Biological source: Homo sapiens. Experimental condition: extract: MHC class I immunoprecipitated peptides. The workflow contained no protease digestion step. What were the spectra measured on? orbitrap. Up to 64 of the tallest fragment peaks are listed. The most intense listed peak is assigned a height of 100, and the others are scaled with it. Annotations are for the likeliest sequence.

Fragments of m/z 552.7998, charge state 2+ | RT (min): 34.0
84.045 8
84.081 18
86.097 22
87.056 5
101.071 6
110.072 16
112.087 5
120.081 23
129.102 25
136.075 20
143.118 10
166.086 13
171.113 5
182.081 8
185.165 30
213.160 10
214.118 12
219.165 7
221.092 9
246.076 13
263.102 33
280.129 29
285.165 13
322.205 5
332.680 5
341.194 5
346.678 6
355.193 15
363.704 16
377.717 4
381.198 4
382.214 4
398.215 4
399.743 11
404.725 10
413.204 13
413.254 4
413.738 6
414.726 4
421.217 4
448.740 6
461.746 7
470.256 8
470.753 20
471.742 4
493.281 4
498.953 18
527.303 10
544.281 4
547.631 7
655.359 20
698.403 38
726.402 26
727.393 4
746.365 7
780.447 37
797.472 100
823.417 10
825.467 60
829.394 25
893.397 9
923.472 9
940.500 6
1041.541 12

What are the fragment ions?
166.086 is y1 | 280.129 is y2 | 285.165 is b2 | 527.303 is b4 | 655.359 is b5 | 726.402 is b6 | 363.704 is b6^2+ | 825.467 is b7 | 470.256 is b8^2+ | 263.102 is y2-NH3 | 355.193 is b6-NH3^2+ | 404.725 is b7-NH3^2+ | 461.746 is b8-NH3^2+ | 698.403 is a6 | 797.472 is a7 | 544.281 is p-NH3^2+ | 84.045 is immonium Q-NH3 | 84.081 is immonium K-NH3 | 87.056 is immonium N | 101.071 is immonium Q | 112.087 is immonium R-NH3 | 120.081 is immonium F

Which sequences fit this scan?
RQKNQAVNF (confident)

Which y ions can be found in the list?
y1 and y2.

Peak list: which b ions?
b2, b4, b5, b6, b7 and b8.